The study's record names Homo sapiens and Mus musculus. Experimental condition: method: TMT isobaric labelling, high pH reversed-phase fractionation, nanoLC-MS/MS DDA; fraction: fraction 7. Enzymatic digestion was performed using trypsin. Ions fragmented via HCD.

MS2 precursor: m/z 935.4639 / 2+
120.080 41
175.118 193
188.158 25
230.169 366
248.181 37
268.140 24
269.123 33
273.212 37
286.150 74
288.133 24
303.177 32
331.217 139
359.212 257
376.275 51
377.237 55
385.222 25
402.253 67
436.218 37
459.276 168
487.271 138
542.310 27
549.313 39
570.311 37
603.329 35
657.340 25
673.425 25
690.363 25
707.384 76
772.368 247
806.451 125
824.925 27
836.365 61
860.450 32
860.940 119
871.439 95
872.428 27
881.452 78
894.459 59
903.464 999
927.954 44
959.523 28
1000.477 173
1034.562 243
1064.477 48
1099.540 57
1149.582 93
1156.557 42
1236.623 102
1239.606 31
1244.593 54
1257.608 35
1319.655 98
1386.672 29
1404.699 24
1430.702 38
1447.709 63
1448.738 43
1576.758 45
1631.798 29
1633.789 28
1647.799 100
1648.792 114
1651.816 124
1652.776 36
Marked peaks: 175.118 = y1, 303.177 = y2, 549.313 = y4, 707.384 = y6, 806.451 = y7, 1034.562 = y9, 1149.582 = y10, 1236.623 = y11, 359.212 = b1, 487.271 = b2, 836.365 = b5, 1064.477 = b7, 286.150 = y2-NH3, 385.222 = y3-NH3, 690.363 = y6-NH3, 1319.655 = y12-CH4SO, 1447.709 = y13-CH4SO, 570.311 = b3-CH4SO, 657.340 = b4-CH4SO, 772.368 = b5-CH4SO, 871.439 = b6-CH4SO, 1000.477 = b7-CH4SO, 1099.540 = b8-CH4SO, 1257.608 = b10-CH4SO, 331.217 = a1, 459.276 = a2, 903.464 = prec-CH4SO++, 120.080 = imm F, 230.169 = tag ion
Top hit: (+229.16)-EQM(+15.99)SDVEVGTFVQR
Estimated confidence: 0.99
Alternative assignments: none
Calculated mass: 1868.9141 Da | Precursor mass error: -0.5 ppm | Intensity explained: 71% | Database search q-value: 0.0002 | Protein match: Enoyl-CoA hydratase domain-containing protein 2, mitochondrial (Echdc2, Q3TLP5) | Residues: 104-117 | Species: Mus musculus | Measured neutral mass: 1868.913 Da